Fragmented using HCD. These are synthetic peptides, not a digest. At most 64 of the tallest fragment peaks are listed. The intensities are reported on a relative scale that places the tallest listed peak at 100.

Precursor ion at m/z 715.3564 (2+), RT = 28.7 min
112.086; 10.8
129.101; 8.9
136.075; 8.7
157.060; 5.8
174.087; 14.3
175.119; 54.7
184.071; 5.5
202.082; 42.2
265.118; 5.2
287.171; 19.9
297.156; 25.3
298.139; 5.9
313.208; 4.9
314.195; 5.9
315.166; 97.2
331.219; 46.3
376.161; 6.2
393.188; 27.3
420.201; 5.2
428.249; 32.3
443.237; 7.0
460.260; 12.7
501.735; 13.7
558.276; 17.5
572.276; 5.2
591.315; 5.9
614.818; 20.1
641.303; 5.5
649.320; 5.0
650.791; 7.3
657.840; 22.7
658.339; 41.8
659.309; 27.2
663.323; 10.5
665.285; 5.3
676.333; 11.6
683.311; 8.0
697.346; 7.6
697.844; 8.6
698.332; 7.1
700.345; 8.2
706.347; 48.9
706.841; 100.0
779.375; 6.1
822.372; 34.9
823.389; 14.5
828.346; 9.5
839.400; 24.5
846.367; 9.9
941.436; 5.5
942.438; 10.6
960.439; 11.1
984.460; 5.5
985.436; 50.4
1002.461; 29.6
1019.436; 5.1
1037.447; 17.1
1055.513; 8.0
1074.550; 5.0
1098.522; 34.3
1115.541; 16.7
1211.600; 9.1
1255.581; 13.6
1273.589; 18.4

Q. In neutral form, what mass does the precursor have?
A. That works out to 1428.698 Da: (m/z − 1.00728) × 2.

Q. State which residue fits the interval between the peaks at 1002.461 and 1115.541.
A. The match is leucine or isoleucine (L/I): gap 113.080, residue mass 113.084.

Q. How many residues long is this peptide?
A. 11 residues.

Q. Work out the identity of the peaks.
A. y_1 +R 175.119, y_2 +R 331.219, y_3 +E 460.260, y_5 +SE 676.333, y_6 +Y 839.400, y_6++ 420.201, y_7 +Y 1002.461, y_7++ 501.735, y_8 +L 1115.541, y_8++ 558.276, y_9++ +L 614.818, y_10++ +S 658.339, b_2 +NS 202.082, b_3 +L 315.166, b_4 +L 428.249, b_5 +Y 591.315, b_10 1255.581, y_2-H2O 313.208, y_2-NH3 314.195, y_3-NH3 443.237, y_4-NH3 572.276, y_5-NH3 659.309, y_6-NH3 822.372, y_7-H2O 984.460, y_7-NH3 985.436, y_8-NH3 1098.522, y_9-NH3 1211.600, y_10-H2O++ 649.320, b_2-H2O 184.071, b_3-H2O 297.156, b_3-NH3 298.139, b_7-H2O 823.389, a_2 174.087, a_3 287.171, parent-H2O++ 706.347, parent-NH3++ 706.841, Imm-R-NH3 112.086, Imm-Y 136.075

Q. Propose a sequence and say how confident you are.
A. NSLLYYSEERR
ID confidence: firm

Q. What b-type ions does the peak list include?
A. b2, b3, b4, b5 and b10.

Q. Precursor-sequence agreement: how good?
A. The calculated m/z comes out at 715.3571, for an error of -1.0 ppm.

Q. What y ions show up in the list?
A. y1, y2, y3, y5, y6, y7, y8, y9 and y10.